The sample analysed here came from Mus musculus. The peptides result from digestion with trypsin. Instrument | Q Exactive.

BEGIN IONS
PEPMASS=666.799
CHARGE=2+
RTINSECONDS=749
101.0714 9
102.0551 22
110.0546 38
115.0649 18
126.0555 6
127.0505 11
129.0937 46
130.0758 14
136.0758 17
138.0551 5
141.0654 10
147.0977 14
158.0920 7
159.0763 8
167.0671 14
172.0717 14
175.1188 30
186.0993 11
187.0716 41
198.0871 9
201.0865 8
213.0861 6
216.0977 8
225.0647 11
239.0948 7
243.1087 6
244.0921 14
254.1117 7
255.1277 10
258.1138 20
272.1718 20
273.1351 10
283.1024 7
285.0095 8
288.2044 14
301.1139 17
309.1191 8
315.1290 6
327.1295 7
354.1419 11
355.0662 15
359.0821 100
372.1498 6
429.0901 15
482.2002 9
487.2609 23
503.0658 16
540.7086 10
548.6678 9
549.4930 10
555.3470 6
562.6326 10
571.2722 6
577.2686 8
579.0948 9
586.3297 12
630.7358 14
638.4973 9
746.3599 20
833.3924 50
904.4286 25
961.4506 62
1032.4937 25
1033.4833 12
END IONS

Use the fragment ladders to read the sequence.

The precursor's neutral mass is 1331.583 Da, given m/z 666.799 and charge 2+.

y ions in order from the C-terminus, measured from water plus a proton (19.018):
y1 175.1188: +156.1010 = R
y2 272.1718: +97.0530 = P
y4 487.2609: +215.0891 = a gap that fits N + T, or Q + S (order open)
y5 586.3297: +99.0688 = V
y6 746.3599: +160.0302 = C(+57.02)
y7 833.3924: +87.0325 = S
y8 904.4286: +71.0362 = A
y9 961.4506: +57.0220 = G
y10 1032.4937: +71.0431 = A
From the last y ion to the intact peptide (MH+): 300.10 = an unassigned stretch

b ions in order from the N-terminus, measured from a proton (1.007):
b(n) 172.0717: +171.0644 = a gap that fits G + N (order open)
b(n) 301.1139: +129.0422 = E
b(n) 372.1498: +71.0359 = A

The steps fix (171.0644 Da)EAGASC[Carbamidomethyl]V(215.0891 Da)PR, where a mass stands for residues that they leave open.

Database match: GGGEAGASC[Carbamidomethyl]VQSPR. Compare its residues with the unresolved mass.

171.0644: GGG, 171.064 by calculation
215.0891: QS, 215.091 by calculation
Total: 1331.589 Da calculated, 1331.583 Da from the precursor.

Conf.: 0.99
Ion assignments: 101.0714 imm. Q | 102.0551 imm. E | 158.0920 y1-NH3 | 172.0717 b3 | 175.1188 y1 | 198.0871 int GAS-H2O | 216.0977 int GAS | 244.0921 int GGE | 272.1718 y2 | 283.1024 b4-H2O | 301.1139 b4 | 315.1290 int GGEA | 354.1419 b5-H2O | 372.1498 b5 | 482.2002 b7-H2O | 487.2609 y4 | 586.3297 y5 | 746.3599 y6 | 833.3924 y7 | 904.4286 y8 | 961.4506 y9 | 1032.4937 y10